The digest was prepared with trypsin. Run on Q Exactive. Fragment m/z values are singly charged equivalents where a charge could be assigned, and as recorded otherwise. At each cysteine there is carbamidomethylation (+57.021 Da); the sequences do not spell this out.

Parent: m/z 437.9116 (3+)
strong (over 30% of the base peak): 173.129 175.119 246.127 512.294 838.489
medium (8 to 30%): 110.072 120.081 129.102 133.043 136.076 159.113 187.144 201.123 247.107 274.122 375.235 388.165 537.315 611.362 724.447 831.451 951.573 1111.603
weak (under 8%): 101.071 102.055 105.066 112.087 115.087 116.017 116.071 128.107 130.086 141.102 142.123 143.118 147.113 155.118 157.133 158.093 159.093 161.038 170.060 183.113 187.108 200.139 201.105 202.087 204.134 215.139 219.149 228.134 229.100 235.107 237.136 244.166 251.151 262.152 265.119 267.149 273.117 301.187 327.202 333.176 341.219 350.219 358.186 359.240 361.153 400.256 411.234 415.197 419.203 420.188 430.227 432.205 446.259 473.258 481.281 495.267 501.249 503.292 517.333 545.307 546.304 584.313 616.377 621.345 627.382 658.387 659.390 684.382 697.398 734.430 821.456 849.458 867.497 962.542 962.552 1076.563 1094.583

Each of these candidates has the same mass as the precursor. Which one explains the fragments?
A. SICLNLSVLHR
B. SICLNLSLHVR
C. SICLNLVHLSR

C, namely SICLNLVHLSR. The b and y ion matches total 8 for A, 8 for B and 11 for C.

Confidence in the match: almost certain
Explained peaks:
173.129 → a2+
175.119 → y1+
512.294 → y4+
246.127 → int(IC-CO)
838.489 → y7+
611.362 → y5+
133.043 → C(cam) immonium
388.165 → int(CLN)
1111.603 → y9+
724.447 → y6+
110.072 → H immonium
274.122 → int(IC)
375.235 → y3+
201.123 → b2+
951.573 → y8+
228.134 → int(LN)
1094.583 → y9-NH3+
262.152 → y2+
200.139 → int(LN-CO)
501.249 → int(ICLN)
183.113 → b2-H2O+
158.093 → y1-NH3+
251.151 → int(HL)
821.456 → y7-NH3+
411.234 → y7-NH3++
495.267 → y4-NH3+
237.136 → int(VH)
112.087 → R-NH3 immonium
341.219 → int(LNL)
327.202 → int(NLV)
361.153 → b3+
350.219 → int(LVH)